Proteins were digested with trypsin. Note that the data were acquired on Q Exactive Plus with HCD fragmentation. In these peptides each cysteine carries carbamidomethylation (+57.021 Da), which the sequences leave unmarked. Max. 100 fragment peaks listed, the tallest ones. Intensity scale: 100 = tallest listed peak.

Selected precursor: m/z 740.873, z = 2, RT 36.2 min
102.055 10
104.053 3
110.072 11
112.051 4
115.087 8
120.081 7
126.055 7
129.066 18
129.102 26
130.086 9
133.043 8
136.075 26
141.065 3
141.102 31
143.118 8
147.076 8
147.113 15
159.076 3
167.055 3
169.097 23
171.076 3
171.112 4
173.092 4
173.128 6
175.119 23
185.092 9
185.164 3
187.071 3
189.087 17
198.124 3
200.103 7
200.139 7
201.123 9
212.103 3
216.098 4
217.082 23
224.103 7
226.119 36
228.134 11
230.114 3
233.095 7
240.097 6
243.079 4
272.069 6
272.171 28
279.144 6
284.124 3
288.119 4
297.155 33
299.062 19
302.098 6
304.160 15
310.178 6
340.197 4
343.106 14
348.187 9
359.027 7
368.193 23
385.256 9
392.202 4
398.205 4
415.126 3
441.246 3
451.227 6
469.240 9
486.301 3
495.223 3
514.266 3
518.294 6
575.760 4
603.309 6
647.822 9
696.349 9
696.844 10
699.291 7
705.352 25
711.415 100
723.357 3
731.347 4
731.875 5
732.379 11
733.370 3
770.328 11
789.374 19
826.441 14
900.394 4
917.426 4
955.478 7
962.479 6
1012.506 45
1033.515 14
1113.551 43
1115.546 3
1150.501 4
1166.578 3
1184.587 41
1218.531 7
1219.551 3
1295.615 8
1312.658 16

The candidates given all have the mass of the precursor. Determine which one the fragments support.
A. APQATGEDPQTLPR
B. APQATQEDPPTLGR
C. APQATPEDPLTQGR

A fits best. Matched b and y ions by option: 17 for A, 10 for B and 10 for C.

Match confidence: 0.99
Ion assignments: 175.119 -> y1; 272.171 -> y2; 385.256 -> y3; 486.301 -> y4; 711.415 -> y6; 826.441 -> y7; 955.478 -> y8; 1012.506 -> y9; 1113.551 -> y10; 1184.587 -> y11; 1312.658 -> y12; 705.352 -> y13^2+; 169.097 -> b2; 297.155 -> b3; 368.193 -> b4; 469.240 -> b5; 770.328 -> b8; 1166.578 -> y11-18; 1295.615 -> y12-17; 647.822 -> y12-18^2+; 696.349 -> y13-18^2+; 696.844 -> y13-17^2+; 279.144 -> b3-18; 451.227 -> b5-18; 141.102 -> a2; 340.197 -> a4; 441.246 -> a5; 731.875 -> prec-18^2+; 141.065 -> int(TG-18); 159.076 -> int(TG); 173.092 -> int(AT); 187.071 -> int(GE); 198.124 -> int(PQ-28); 200.103 -> int(QA); 212.103 -> int(QT-18); 226.119 -> int(PQ); 230.114 -> int(QT); 288.119 -> int(TGE); 302.098 -> int(GED); 398.205 -> int(PQAT); 102.055 -> E immonium